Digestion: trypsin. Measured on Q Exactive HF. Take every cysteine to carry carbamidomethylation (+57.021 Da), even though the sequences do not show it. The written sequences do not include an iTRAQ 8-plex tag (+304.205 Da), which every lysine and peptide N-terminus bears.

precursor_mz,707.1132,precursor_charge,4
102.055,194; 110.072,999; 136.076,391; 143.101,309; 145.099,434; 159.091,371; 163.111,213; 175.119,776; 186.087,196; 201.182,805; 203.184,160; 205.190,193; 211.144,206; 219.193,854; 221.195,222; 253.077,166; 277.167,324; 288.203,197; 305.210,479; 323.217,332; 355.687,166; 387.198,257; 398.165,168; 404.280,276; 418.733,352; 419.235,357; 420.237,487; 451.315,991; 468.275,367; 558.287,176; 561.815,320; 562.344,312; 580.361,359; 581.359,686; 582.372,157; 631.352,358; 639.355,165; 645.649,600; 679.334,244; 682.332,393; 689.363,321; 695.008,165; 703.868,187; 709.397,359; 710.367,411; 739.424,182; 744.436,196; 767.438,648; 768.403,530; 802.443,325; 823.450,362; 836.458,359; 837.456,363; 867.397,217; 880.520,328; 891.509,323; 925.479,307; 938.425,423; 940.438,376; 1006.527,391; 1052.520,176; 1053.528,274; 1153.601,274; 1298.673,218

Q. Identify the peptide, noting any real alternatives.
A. DFDYKEEHFDFIQQSIR
Certainty: 99%
Competing matches: none close

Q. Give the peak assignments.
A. 175.119 = y1; 288.203 = y2; 631.352 = y5; 744.436 = y6; 891.509 = y7; 1006.527 = y8; 1153.601 = y9; 710.367 = y11^2+; 420.237 = b1; 682.332 = b3; 639.355 = b5^2+; 703.868 = b6^2+; 768.403 = b7^2+; 558.287 = b8^3+; 645.649 = b10^3+; 102.055 = immonium E; 110.072 = immonium H; 136.076 = immonium Y

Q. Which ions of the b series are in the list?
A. b1, b3, b5, b6, b7, b8 and b10.

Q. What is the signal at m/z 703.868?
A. m/z 703.868 is due to b6^2+, that is, the first 6 residues (DFDYKE), charge 2+.